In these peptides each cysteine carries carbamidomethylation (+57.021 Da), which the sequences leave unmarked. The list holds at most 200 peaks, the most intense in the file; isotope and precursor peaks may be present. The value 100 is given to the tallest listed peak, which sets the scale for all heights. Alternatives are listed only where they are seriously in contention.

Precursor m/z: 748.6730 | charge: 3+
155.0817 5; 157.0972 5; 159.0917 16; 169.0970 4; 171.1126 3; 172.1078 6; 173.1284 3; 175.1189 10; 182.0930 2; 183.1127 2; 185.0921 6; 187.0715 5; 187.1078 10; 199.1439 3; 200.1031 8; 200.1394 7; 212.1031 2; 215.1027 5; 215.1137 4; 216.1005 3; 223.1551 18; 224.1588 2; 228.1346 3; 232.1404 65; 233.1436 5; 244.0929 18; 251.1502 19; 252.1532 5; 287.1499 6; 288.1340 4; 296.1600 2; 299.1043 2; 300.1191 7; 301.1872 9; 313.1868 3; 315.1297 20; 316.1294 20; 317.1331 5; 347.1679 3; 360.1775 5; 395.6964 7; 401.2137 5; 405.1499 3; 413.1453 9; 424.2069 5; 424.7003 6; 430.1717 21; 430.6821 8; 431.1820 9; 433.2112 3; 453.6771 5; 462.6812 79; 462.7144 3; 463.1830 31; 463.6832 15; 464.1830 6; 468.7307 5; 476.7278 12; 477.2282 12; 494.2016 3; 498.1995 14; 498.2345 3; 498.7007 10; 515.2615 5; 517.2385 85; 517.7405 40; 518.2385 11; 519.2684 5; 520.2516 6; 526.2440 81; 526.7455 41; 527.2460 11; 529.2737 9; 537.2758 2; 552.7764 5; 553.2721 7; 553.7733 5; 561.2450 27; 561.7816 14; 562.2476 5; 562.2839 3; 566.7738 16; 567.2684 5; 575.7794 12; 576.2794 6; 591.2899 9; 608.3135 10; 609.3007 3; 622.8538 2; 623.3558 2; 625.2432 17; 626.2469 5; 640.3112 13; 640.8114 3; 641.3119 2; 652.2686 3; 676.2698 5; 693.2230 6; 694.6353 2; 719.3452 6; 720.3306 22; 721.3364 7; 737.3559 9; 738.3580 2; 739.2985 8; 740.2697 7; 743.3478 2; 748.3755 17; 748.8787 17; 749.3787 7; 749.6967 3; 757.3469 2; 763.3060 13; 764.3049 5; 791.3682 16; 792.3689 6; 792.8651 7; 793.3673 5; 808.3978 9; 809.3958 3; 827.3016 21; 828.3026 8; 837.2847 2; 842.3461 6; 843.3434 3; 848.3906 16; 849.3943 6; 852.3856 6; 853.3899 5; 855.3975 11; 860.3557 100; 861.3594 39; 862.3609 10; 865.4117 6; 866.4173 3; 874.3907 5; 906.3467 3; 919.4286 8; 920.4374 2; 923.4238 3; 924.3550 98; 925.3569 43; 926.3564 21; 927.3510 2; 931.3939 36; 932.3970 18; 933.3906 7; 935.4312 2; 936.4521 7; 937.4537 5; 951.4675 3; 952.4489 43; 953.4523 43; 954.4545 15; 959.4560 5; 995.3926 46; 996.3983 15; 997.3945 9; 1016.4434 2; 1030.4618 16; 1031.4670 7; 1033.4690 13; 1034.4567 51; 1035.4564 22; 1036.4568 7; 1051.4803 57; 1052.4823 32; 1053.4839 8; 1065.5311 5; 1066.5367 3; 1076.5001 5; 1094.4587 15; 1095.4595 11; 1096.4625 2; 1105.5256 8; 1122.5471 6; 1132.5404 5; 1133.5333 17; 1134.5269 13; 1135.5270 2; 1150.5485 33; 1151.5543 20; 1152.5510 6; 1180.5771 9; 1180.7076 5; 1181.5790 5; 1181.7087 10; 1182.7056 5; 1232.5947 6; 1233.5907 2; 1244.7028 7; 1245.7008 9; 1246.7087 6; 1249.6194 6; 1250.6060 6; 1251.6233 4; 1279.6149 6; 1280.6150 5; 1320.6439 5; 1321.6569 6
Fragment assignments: 157.10 (internal PS-CO), 169.10 (internal AP), 171.11 (internal VA), 172.11 (a2), 175.12 (y1), 182.09 (b2-H2O), 185.09 (internal PS), 187.07 (internal AD), 187.11 (internal DV-CO), 199.14 (internal VV), 200.10 (b2), 215.10 (internal DV), 215.11 (y2-NH3), 232.14 (y2), 233.14 (y2 isotope), 244.09 (internal GAD), 296.16 (b3-NH3), 300.12 (internal PSD), 313.19 (b3), 315.13 (internal AGAD), 347.17 (y3), 360.18 (b7-H2O 2+), 395.70 (b8-H2O 2+), 405.15 (y7-H2O 2+), 424.21 (b9-H2O 2+), 424.70 (b9-NH3 2+), 430.68 (y8-CH4SO 2+), 431.18 (y8-CH4SO 2+ isotope), 433.21 (b9 2+), 453.68 (y8-H2O 2+), 462.68 (y8 2+), 463.18 (y8 2+ isotope), 463.68 (y8 2+ 2nd isotope), 464.18 (y8 2+ 3rd isotope), 468.73 (b10 2+), 494.20 (y4), 498.20 (y9 2+), 498.70 (y9 2+ isotope), 517.24 (b11-H2O 2+), 517.74 (b11-H2O 2+ isotope), 518.24 (b11-H2O 2+ 2nd isotope), 519.27 (b5-H2O), 520.25 (b5-NH3), 526.24 (b11 2+), 526.75 (b11 2+ isotope), 527.25 (b11 2+ 2nd isotope), 537.28 (b5), 561.25 (y5-CH4SO), 562.25 (y5-CH4SO isotope), 566.77 (b12-H2O 2+), 567.27 (b12-NH3 2+), 575.78 (b12 2+), 576.28 (b12 2+ isotope), 591.29 (b6-NH3), 608.31 (b6), 625.24 (y5), 626.25 (y5 isotope), 676.27 (y6-CH4SO), 693.22 (internal PSDMM[Oxidation]D), 719.35 (b7-H2O), 720.33 (b7-NH3), 721.34 (b7-NH3 isotope), 737.36 (b7), 738.36 (b7 isotope), 740.27 (y6), 763.31 (y7-CH4SO), 764.30 (y7-CH4SO isotope), 791.37 (b8-NH3), 792.37 (b8-NH3 isotope), 793.37 (b8-NH3 2nd isotope), 808.40 (b8), 809.40 (b8 isotope), 827.30 (y7), 828.30 (y7 isotope), 848.39 (b9-NH3), 849.39 (b9-NH3 isotope), 860.36 (y8-CH4SO), 861.36 (y8-CH4SO isotope), 862.36 (y8-CH4SO 2nd isotope), 865.41 (b9), 866.42 (b9 isotope), 906.35 (y8-H2O), 919.43 (b10-NH3), 920.44 (b10-NH3 isotope), 924.36 (y8), 925.36 (y8 isotope), 926.36 (y8 2nd isotope), 931.39 (y9-CH4SO), 932.40 (y9-CH4SO isotope), 936.45 (b10), 937.45 (b10 isotope), 995.39 (y9), 996.40 (y9 isotope), 997.39 (y9 2nd isotope), 1030.46 (y10-CH4SO), 1031.47 (y10-CH4SO isotope), 1033.47 (b11-H2O), 1034.46 (b11-NH3), 1035.46 (b11-NH3 isotope), 1036.46 (b11-NH3 2nd isotope), 1051.48 (b11), 1052.48 (b11 isotope), 1053.48 (b11 2nd isotope), 1094.46 (y10), 1095.46 (y10 isotope), 1096.46 (y10 2nd isotope), 1122.55 (a12), 1132.54 (b12-H2O), 1150.55 (b12), 1151.55 (b12 isotope), 1152.55 (b12 2nd isotope), 1232.59 (b13-NH3), 1233.59 (b13-NH3 isotope), 1249.62 (b13), 1320.64 (b14), 1321.66 (b14 isotope)
Sequence: QALSHAEAGADVVAPSDMM[Oxidation]DGR, 0.55 or QALSHAEAGADVVAPSDM[Oxidation]MDGR, 0.45
Taxon: Aliivibrio salmonicida
Precursor neutral mass: 2242.997 Da

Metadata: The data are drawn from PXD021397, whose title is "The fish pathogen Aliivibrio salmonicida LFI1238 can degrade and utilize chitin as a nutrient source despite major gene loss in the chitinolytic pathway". The sample analysed here came from Aliivibrio salmonicida LFI1238. Experimental condition: strain: LFI1238; medium: minimal medium with 1% beta-chitin as sole carbon source; time: mid-exponential phase. enzyme=trypsin. MS/MS on Q Exactive, fragmentation by HCD.